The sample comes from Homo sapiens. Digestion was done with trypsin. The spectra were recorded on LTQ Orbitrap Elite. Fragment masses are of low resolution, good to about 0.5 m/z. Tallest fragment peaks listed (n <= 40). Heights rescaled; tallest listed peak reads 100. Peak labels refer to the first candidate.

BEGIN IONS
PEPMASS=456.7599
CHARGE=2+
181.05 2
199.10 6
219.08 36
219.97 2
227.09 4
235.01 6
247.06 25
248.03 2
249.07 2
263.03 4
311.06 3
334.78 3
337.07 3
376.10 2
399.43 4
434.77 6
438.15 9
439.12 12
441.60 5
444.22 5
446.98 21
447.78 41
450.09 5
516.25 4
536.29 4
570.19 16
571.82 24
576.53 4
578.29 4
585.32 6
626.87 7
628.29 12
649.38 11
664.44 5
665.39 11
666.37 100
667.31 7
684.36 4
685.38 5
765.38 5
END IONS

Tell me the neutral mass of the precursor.
911.505 Da, found by subtracting 1.00728 from the m/z and multiplying the difference by 2.

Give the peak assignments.
337.07 is y2 +WK[Label:2H(4)]; 450.09 is y3 +L; 666.37 is y5 +SE; 765.38 is y6 +V; 247.06 is b2 +FV; 649.38 is y5-NH3; 219.08 is a2; 447.78 is parent-H2O 2+; 667.31 is y5 iso1

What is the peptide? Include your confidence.
FVSELWK[Label:2H(4)]
Certainty: high, 90%